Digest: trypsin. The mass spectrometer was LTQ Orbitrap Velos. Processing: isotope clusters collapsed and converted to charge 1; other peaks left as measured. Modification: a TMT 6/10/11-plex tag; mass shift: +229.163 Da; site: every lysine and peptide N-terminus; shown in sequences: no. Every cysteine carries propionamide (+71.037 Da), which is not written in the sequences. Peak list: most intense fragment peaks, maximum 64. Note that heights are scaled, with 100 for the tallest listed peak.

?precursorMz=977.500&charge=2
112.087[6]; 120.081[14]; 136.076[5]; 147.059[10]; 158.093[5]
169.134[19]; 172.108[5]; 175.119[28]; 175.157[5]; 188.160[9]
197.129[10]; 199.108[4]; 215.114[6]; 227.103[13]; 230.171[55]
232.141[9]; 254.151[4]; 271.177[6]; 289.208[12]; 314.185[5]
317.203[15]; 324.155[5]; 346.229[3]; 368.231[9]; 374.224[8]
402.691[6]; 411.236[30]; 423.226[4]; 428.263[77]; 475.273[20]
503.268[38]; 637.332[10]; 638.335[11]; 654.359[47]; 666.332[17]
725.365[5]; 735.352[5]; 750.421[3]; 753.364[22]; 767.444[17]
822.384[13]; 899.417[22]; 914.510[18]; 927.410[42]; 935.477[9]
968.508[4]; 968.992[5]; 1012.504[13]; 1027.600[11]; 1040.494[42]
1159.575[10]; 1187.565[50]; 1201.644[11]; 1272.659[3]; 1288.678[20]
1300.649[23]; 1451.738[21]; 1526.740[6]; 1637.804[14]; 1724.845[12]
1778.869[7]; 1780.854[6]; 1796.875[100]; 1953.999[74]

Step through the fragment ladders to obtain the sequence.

Taking the precursor at m/z 977.500 with its charge of 2+, we get a neutral mass of 1952.985 Da.

Take water plus a proton (19.018) as the start and read the y series from the C-terminus:
y1 175.119: +156.101 = R
y2 232.141: +57.022 = G
y4 428.263: +196.122 = possibly P + V
y6 654.359: +226.096 = possibly E + P
y7 767.444: +113.085 = L/I
y8 914.510: +147.066 = F
y9 1027.600: +113.090 = L/I
y10 1201.644: +174.044 = C(+71.04)
y11 1288.678: +87.034 = S
y12 1451.738: +163.060 = Y
y? 1637.804: +186.066 = possibly W, or A + D, or E + G
Remaining mass between the last y ion and MH+: 316.19 = S with the terminal +229.16

b ladder from the N-terminus, baseline proton = 1.007:
b1 317.203: +316.196 = S with the terminal +229.16
b2 374.224: +57.021 = G
b3 503.268: +129.044 = E
b4 666.332: +163.064 = Y
b5 753.364: +87.032 = S
b6 927.410: +174.046 = C(+71.04)
b7 1040.494: +113.084 = L/I
b8 1187.565: +147.071 = F
b9 1300.649: +113.084 = L/I
b11 1526.740: +226.091 = possibly E + P

The steps fix SGEYSCLFL<226.091><196.122>GR, where a mass stands for residues that they leave open. Mass does not tell L from I, so L stands for either.

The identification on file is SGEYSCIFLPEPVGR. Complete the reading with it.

The gap of 226.091 is PE, calculated 226.095.
The gap of 196.122 is PV, calculated 196.121.
The peptide's calculated mass is 1952.987 Da.

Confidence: very strong, 99%
Peaks accounted for: 428.26: y4; 1954.00: precursor; 230.17: tag ion; 1187.57: b8; 654.36: y6; 1040.49: b7; 927.41: b6; 503.27: b3; 411.24: y4-NH3; 175.12: y1; 1300.65: b9; 753.36: b5; 899.42: a6; 1451.74: y12; 1288.68: y11; 475.27: a3; 169.13: PV-CO internal; 914.51: y8; 666.33: b4; 767.44: y7; 317.20: b1; 1637.80: y14; 120.08: immonium F; 227.10: PE internal; 1012.50: a7; 289.21: a1; 1201.64: y10; 1027.60: y9; 638.34: a4; 197.13: PV internal; 637.33: y6-NH3; 1159.58: a8; 232.14: y2; 374.22: b2; 215.11: y2-NH3; 112.09: immonium R-NH3; 1526.74: b11; 158.09: y1-NH3; 725.37: a5; 314.19: y3-NH3; 735.35: b5-H2O; 324.16: PEP internal; 968.99: precursor-NH3 2+; 136.08: immonium Y; 199.11: PE-CO internal; 968.51: precursor-H2O 2+; 423.23: PEPV internal; 254.15: PVG internal; 750.42: y7-NH3; 346.23: a2; 1272.66: a9